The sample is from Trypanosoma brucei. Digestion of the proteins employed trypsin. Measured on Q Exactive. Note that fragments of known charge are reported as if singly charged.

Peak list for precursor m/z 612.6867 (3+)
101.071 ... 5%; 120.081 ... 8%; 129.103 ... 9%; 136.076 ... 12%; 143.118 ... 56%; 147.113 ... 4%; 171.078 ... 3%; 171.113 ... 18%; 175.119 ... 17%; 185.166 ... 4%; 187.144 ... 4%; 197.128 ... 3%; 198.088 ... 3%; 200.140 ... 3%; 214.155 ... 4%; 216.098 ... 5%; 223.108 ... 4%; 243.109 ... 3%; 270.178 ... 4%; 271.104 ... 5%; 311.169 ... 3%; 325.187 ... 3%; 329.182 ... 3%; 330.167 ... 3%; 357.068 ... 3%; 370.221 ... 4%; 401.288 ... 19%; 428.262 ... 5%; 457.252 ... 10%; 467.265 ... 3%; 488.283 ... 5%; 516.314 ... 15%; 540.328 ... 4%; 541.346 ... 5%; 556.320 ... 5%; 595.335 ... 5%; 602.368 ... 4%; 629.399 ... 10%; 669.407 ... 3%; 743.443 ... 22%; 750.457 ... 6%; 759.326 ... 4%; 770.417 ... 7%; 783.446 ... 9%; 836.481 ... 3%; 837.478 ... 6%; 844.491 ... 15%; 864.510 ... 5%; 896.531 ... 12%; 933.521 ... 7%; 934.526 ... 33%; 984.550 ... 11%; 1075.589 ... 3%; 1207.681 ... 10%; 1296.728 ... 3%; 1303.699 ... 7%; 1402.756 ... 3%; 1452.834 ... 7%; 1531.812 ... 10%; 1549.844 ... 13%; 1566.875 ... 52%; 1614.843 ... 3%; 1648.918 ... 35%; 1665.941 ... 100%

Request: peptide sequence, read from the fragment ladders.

The neutral mass is 1835.038 Da for the 3+ precursor at m/z 612.6867.

Stepping through the y ions from the C-terminus, beginning from water plus a proton (19.018):
y1 175.119: +156.101 = R
y3 401.288: +226.169 = possibly L/I + L/I
y4 516.314: +115.026 = D
y5 629.399: +113.085 = L/I
y6 743.443: +114.044 = N
y7 844.491: +101.048 = T
y? 1296.728: +452.237 = an unresolved gap
y? 1452.834: +156.106 = R
y? 1566.875: +114.041 = N
y? 1665.941: +99.066 = V
Step from the final y ion to the whole peptide (MH+): 170.10 = a gap that may be A + V, or G + L/I (this step gives no order)

b series, reading in from the N-terminus, initial value a proton (1.007):
b2 171.113: +170.106 = a gap that may be A + V, or G + L/I (this step gives no order)
b3 270.178: +99.065 = V
b5 540.328: +270.150 = a gap that may be N + R (this step gives no order)
b7 750.457: +210.129 = a gap that may be L/I + P (this step gives no order)
b8 864.510: +114.053 = N

Joining the ladders at b 864.510 and y 844.491: 128.05 = Q

These steps get as far as [170.106 Da]VNR[210.129 Da]NQTNLD[226.169 Da]R, leaving the gaps open. Leu and Ile weigh the same, so both are written L.

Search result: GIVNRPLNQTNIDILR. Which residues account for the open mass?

170.106 = GI (calculated 170.106)
210.129 = PL (calculated 210.137)
226.169 = IL (calculated 226.168)
Total: 1835.038 Da calculated, 1835.038 Da from the precursor.

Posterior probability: 0.99
Explained peaks: 101.071 = imm(Q); 143.118 = a2; 171.113 = b2; 175.119 = y1; 198.088 = TN-18 internal; 216.098 = TN internal; 243.109 = NQ internal; 270.178 = b3; 325.187 = PLN internal; 329.182 = TNI internal; 370.221 = VNR internal; 401.288 = y3; 516.314 = y4; 540.328 = b5; 629.399 = y5; 743.443 = y6; 750.457 = b7; 844.491 = y7; 864.510 = b8; 1296.728 = y11; 1452.834 = y12; 1531.812 = b14-17; 1549.844 = y13-17; 1566.875 = y13; 1648.918 = y14-17; 1665.941 = y14